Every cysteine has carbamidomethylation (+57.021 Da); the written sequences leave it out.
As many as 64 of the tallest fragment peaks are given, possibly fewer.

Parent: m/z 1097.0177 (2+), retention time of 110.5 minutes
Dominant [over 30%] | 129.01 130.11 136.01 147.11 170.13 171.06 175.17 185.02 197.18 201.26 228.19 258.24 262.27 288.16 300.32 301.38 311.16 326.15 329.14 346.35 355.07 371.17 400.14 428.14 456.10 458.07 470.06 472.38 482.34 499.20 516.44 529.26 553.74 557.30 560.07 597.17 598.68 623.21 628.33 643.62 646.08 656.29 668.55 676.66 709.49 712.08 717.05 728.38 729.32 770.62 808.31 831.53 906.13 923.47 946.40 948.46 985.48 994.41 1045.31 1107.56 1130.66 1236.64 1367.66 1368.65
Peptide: AVEAGAEVVMELADQFWGDR
Probability: 99%
Elemental formula: C96H145N25O32S
Theoretical neutral mass: 2192.0208 Da
Error: +0.0 ppm
Bond coverage: 12 of 19
Taxon: Mycolicibacterium smegmatis
Precursor neutral mass: 2192.021 Da
What each peak is: b2 = 171.06 | y1 = 175.17 | b4 = 371.17 | b5 = 428.14 | b6 = 499.20 | b7 = 628.33 | y6 = 808.31 | y7 = 923.47 | y8 = 994.41 | y9 = 1107.56 | y10 = 1236.64 | y11 = 1367.66 | y11 isotope = 1368.65

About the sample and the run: Sample: Mycolicibacterium smegmatis. The sample: material: whole cells; medium: Middlebrook 7H9; time: mid-exponential phase (OD600 0.8); genotype: nagA deletion mutant. Digestion enzyme: trypsin. The spectra were recorded on Orbitrap Fusion. Low-resolution MS/MS; allow 0.5 m/z on fragment masses.